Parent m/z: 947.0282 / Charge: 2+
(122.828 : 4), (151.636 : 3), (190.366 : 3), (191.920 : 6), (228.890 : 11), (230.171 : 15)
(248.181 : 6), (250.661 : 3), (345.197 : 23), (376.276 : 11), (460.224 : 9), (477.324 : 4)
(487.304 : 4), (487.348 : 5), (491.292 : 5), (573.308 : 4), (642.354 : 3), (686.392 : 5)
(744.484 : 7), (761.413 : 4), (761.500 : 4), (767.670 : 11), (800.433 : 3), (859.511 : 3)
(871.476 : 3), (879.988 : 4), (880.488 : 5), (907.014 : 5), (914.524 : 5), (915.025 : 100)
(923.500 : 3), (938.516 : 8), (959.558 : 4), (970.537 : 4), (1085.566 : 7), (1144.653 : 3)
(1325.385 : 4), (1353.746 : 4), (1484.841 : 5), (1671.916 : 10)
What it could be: {"(+229.16)-N(+0.98)DLLNAVDAM(+15.99)LTK(+229.16)": "high, 99%"}
Molecular formula: C76[13C]8H143N17[15N]2O27S | Theoretical neutral mass: 1892.0331 Da | Bonds covered: 10 of 12 | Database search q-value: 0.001 | Measured neutral mass: 1892.042 Da
Fragment matches: tag ion at 230.171; b1 at 345.197; y1 at 376.276; b2 at 460.224; y2 at 477.324; b3 at 573.308; b4 at 686.392; y5-CH4SO at 744.484; b5 at 800.433; y6-CH4SO at 859.511; b6 at 871.476; parent-CH4SO²⁺ at 915.025; y6 at 923.500; parent-NH3²⁺ at 938.516; b7 at 970.537; b8 at 1085.566

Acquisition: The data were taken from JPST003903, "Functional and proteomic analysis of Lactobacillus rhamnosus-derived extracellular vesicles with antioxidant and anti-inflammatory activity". This sample is of Lacticaseibacillus rhamnosus origin. Sample conditions: strain: BS-Pro-8 (KCTC 15876BP); material: bacterial vesicles (extracellular vesicles and cell-derived vesicles, pooled); method: TMT 6-plex, nano-LC C18, Orbitrap Exploris 480; tmt channels: extracellular vesicles and cell-derived vesicles. For digestion, trypsin was used. Acquired with HCD fragmentation.